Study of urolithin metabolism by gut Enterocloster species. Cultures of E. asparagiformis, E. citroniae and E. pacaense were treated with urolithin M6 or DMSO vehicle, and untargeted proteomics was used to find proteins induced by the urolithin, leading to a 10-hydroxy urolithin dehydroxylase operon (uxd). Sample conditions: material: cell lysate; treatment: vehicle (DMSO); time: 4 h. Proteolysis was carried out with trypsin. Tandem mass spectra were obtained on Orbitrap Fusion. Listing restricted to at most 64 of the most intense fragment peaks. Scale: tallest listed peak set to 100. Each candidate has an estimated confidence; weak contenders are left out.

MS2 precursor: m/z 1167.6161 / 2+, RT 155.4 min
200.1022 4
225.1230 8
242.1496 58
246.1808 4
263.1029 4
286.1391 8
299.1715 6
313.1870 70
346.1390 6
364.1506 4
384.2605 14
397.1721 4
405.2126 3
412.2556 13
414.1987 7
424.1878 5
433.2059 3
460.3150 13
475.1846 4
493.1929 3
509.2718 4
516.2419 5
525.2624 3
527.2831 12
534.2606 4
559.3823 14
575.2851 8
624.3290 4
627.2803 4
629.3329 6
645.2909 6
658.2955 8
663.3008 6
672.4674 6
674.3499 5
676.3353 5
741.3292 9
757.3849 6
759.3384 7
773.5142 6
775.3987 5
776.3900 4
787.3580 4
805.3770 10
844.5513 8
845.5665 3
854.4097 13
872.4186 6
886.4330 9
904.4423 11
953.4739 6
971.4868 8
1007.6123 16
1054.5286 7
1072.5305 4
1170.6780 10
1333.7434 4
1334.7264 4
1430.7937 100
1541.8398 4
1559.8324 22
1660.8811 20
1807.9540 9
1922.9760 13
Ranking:
* LQAVDFTEPYYYATIVTLVK 99%
Modified residues: none | Formula: C112H168N22O32 | Monoisotopic mass: 2333.2195 Da | Mass error: -0.8 ppm | Share of listed intensity explained: 78% | Cleavages seen: 16 of 19 | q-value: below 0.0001
Peak annotations:
200.1022,internal QA
225.1230,b2-17
242.1496,b2
246.1808,y2
263.1029,internal DF
286.1391,internal AVD
299.1715,internal QAV
313.1870,b3
346.1390,internal DFT-18
364.1506,internal DFT
384.2605,a4
412.2556,b4
414.1987,internal QAVD
424.1878,internal PYY
433.2059,internal AVDF
460.3150,y4
493.1929,internal DFTE
509.2718,b5-18
527.2831,b5
559.3823,y5
672.4674,y6
674.3499,b6
757.3849,b7-18
759.3384,internal PYYYAT
773.5142,y7
775.3987,b7
844.5513,y8
886.4330,b8-18
904.4423,b8
953.4739,y16-17^2
1007.6123,y9
1170.6780,y10
1333.7434,y11
1430.7937,y12
1559.8324,y13
1660.8811,y14
1807.9540,y15
1922.9760,y16